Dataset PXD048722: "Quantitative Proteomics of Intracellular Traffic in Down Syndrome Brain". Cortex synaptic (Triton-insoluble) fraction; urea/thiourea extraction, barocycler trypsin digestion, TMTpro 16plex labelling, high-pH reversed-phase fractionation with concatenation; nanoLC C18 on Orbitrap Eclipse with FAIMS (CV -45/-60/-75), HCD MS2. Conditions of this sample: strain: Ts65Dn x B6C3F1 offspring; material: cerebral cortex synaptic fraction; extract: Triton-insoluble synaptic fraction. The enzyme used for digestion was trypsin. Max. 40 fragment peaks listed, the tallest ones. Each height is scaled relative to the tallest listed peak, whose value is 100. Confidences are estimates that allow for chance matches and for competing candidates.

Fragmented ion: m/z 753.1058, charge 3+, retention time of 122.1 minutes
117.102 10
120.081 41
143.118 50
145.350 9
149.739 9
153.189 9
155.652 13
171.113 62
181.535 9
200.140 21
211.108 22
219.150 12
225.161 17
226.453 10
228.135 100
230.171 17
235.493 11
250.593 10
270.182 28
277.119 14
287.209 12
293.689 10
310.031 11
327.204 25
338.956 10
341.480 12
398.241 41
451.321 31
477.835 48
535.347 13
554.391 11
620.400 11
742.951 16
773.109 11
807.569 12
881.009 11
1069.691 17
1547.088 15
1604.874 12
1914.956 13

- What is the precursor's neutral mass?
  Neutral mass: 2256.296 Da; formula: (m/z − 1.00728) × 3.

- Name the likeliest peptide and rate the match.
  AVVQVFEGTSGIDAK(+304.21)K(+304.21)
Estimated confidence: secure, 99%

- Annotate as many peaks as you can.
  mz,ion
120.081,immonium F
143.118,a2+
171.113,b2+
200.140,internal VQ-CO
228.135,internal VQ
270.182,b3+
277.119,internal FE
327.204,internal VVQ
398.241,b4+
451.321,y1+
477.835,y3++
535.347,y4++
620.400,y6++
742.951,y9++
881.009,y11++
1069.691,y4+

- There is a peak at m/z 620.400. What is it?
  m/z 620.400 is labelled y6++, which refers to the last 6 residues (GIDAKK), charge 2+.

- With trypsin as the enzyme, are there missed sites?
  The peptide has 1, after K15.

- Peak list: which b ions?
  b2, b3 and b4.

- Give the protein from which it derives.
  V-type proton ATPase subunit B, brain isoform (Atp6v1b2, P62814), residues 94 to 109.